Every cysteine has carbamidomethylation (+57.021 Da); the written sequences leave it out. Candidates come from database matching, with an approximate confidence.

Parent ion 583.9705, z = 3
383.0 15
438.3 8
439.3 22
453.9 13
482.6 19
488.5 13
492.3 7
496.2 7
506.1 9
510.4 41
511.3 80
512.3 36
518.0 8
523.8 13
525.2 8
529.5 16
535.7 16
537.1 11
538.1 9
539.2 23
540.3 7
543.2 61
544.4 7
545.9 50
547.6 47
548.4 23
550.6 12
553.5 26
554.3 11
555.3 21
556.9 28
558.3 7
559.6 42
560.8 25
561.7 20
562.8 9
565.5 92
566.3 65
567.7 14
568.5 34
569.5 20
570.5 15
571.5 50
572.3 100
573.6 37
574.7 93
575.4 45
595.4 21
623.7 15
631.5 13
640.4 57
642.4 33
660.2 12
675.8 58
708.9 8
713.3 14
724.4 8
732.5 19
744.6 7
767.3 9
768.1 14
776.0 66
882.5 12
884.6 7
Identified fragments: 543.2 y5; 642.4 y6 +V; 713.3 y7 +A; 640.4 y12++; 675.8 y13++ +A; 732.5 y14++ +L; 776.0 y15++ +S; 558.3 a6; 544.4 y5 13C
Peptide: QASLADSLNHAVGFASR[Label:13C(6)]
Reliability: firm, 99%
Modifications: a heavy SILAC label on R17 | Calculated mass: 1748.8901 Da | Error: -0.3 ppm | Explained intensity: 19% | Cleavages seen: 7 of 16 | From protein: Exportin-T (Xpot, Q9CRT8) | Residues: 645-661 | Precursor neutral mass: 1748.890 Da

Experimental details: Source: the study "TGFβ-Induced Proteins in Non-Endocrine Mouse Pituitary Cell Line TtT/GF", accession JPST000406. The biological source of the sample is Mus musculus. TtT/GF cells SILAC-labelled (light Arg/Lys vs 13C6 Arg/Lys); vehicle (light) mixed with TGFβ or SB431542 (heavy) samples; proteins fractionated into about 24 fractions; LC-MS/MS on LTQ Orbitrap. Experimental condition: strain: TtT/GF; material: cultured cells; silac mix: vehicle (light) and TGFβ (heavy); fraction: fraction 15. The proteins underwent trypsin digestion. The mass spectrometer used for acquisition was LTQ Orbitrap. The fragment scans are low resolution (about ±0.5 m/z).